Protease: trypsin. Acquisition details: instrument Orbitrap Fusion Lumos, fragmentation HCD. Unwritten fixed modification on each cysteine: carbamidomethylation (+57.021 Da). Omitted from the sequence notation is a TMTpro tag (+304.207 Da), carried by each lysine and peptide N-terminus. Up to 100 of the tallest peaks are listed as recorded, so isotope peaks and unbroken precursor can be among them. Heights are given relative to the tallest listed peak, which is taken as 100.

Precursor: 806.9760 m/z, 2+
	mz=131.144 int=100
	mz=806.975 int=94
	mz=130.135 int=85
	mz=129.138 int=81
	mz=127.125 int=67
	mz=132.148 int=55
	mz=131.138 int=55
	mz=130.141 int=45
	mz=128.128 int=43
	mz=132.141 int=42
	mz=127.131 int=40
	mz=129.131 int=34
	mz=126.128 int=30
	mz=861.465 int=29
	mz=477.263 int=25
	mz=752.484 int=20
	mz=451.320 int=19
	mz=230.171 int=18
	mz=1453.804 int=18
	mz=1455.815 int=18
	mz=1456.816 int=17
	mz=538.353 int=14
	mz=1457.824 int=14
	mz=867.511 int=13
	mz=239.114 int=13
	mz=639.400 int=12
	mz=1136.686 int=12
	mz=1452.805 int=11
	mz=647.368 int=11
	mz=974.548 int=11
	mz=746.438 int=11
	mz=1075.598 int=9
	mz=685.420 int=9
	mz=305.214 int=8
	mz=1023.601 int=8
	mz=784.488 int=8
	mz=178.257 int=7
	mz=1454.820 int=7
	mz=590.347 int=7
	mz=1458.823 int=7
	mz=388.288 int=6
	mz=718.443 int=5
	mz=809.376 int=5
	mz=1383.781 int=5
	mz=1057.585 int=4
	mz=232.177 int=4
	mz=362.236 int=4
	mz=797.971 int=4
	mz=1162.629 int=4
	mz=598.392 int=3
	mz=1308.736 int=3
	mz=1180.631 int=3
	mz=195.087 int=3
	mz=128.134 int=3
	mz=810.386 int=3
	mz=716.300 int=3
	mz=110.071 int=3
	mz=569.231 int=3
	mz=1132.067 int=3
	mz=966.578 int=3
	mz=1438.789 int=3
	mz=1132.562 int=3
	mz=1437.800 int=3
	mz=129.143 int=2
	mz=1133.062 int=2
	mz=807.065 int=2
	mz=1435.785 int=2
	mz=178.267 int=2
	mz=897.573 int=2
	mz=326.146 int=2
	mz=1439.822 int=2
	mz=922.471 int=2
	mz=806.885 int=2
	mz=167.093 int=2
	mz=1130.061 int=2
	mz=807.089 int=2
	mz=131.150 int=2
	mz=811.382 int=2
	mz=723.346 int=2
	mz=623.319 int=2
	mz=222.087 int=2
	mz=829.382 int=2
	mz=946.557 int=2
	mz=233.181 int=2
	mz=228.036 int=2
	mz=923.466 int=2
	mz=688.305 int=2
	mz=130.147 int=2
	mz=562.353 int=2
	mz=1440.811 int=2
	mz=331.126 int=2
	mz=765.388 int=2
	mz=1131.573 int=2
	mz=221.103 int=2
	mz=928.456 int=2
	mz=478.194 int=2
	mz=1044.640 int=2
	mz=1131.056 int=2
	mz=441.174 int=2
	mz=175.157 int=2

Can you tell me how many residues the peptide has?
Length: 10 residues.

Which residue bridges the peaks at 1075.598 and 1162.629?
Taking the difference yields 87.031, in agreement with serine (S), residue mass 87.032.

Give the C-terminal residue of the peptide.
Lysine [K].

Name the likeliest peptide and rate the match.
1. GDLGVDLTSK (almost certain)

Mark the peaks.
y1 451.320, y2 538.353, y3 639.400, y4 752.484, y5 867.511, y6 966.578, y7 1023.601, y8 1136.686, b1 362.236, b2 477.263, b3 590.347, b4 647.368, b5 746.438, b6 861.465, b7 974.548, b8 1075.598, b9 1162.629, b8-18 1057.585, a3 562.353, a5 718.443, a7 946.557, precursor-18^2 797.971, precursor^2 806.975, whole tag 305.214, tag reporter 126.128, tag reporter 127.125, tag reporter 127.131, tag reporter 128.128, tag reporter 128.134, tag reporter 129.131, tag reporter 129.138, tag reporter 129.143, tag reporter 130.135, tag reporter 130.141, tag reporter 130.147, tag reporter 131.138, tag reporter 131.144, tag reporter 131.150, tag reporter 132.141, tag reporter 132.148